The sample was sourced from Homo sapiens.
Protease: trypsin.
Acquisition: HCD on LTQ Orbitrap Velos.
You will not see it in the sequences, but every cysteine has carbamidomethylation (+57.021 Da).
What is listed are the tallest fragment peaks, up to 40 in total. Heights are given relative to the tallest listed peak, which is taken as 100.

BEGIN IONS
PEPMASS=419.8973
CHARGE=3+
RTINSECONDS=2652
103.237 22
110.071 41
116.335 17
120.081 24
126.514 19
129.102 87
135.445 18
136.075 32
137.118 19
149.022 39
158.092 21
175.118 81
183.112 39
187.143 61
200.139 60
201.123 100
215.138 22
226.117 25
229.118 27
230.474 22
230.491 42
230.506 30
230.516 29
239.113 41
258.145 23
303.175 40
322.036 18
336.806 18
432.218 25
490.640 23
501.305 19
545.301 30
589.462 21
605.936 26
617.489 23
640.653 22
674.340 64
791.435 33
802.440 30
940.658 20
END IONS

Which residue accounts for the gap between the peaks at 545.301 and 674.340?
The interval measures 129.039 and matches glutamate (E), residue mass 129.043.

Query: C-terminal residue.
Arginine, written R.

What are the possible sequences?
IDINKEIEQR, probability 0.99

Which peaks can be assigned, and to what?
175.118 (y1) | 303.175 (y2) | 432.218 (y3) | 545.301 (y4) | 674.340 (y5) | 802.440 (y6) | 229.118 (b2) | 158.092 (y1-NH3) | 201.123 (a2)

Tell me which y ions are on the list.
y1, y2, y3, y4, y5 and y6.

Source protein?
Desmoglein-2 (DSG2, Q14126), residues 845 to 854.

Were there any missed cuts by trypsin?
Missed cleavages: 1; C-terminal to K5.

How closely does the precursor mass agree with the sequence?
That is an error of -1.9 ppm, since the calculated m/z is 419.8981.